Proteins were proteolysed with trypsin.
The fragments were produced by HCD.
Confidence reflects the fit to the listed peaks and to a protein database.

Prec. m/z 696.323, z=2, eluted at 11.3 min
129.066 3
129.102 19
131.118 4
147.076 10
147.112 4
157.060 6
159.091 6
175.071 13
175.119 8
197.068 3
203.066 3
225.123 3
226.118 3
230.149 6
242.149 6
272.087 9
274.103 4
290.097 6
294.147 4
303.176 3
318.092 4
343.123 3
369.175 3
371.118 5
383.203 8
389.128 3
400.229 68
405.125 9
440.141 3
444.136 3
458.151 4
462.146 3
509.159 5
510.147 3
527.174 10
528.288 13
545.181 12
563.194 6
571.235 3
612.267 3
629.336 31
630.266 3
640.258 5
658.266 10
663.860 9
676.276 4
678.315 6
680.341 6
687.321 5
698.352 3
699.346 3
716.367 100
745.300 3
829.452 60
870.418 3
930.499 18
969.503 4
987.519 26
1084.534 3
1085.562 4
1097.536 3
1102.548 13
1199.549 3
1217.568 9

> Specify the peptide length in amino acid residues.
Residue count: 14.

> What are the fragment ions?
y1 +R 175.119
y3 +GA 303.176
y4 +P 400.229
y5 +Q 528.288
y6 +T 629.336
y7 +S 716.367
y8 +L 829.452
y9 +T 930.499
y10 +G 987.519
y11 +D 1102.548
y12 +D 1217.568
b2 +SS 175.071
b3 +D 290.097
b4 +D 405.125
b5 +G 462.146
b6 +T 563.194
b7 +L 676.276
y4-NH3 383.203
y7-H2O 698.352
y7-NH3 699.346
y10-H2O 969.503
y11-H2O 1084.534
b2-H2O 157.060
b3-H2O 272.087
b5-H2O 444.136
b6-H2O 545.181
b7-H2O 658.266
b8-H2O 745.300
a2 147.076
precursor-H2O++ 687.321
int GA 129.066
int SD 203.066
int QP 226.118
int DGT 274.103
int SDD 318.092
int DDGT 389.128

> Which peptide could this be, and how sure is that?
SSDDGTLSTQPGAR, 0.99